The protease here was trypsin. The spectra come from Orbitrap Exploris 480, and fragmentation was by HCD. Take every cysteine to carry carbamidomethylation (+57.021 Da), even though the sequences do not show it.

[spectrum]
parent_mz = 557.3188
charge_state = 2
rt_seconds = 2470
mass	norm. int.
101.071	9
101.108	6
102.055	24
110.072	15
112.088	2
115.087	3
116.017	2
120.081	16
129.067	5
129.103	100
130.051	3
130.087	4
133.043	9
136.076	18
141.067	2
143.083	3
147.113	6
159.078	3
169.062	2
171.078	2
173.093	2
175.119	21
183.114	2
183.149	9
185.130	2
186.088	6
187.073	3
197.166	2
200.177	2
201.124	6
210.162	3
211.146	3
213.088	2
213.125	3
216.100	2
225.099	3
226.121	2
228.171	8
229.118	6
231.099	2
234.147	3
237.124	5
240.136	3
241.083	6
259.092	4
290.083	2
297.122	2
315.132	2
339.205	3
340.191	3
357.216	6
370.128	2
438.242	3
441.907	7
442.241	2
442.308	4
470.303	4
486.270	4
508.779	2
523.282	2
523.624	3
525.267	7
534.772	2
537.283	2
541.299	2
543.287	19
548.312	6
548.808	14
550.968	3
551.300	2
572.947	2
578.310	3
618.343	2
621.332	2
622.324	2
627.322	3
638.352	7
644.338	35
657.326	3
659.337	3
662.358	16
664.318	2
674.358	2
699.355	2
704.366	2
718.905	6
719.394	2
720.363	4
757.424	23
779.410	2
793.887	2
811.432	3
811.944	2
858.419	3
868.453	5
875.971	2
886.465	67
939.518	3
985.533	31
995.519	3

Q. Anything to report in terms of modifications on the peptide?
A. No reportable modification.

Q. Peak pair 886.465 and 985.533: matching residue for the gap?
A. The gap comes to 99.068. The residue that fits is valine (V), residue mass 99.068.

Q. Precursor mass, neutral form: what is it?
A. 1112.623 Da, calculated as (m/z − 1.00728) × 2.

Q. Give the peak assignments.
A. a1 = 101.108 | imm E = 102.055 | imm R-NH3 = 112.088 | y1 = 175.119 | a2 = 200.177 | b2-H2O = 210.162 | b2-NH3 = 211.146 | b2 = 228.171 | b3-H2O = 339.205 | b3-NH3 = 340.191 | b3 = 357.216 | b4 = 470.303 | y4 = 486.270 | y5 = 543.287 | p-H2O++ = 548.312 | p-NH3++ = 548.808 | y6 = 644.338 | y7 = 757.424 | y8-H2O = 868.453 | y8 = 886.465 | b9 = 939.518 | y9 = 985.533

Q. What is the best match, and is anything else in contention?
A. KVEITGPVDR
Estimated confidence: 99%

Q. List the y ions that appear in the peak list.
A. y1, y4, y5, y6, y7, y8 and y9.

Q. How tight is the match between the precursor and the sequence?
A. Since the calculated m/z is 557.3168, the error works out to +3.7 ppm.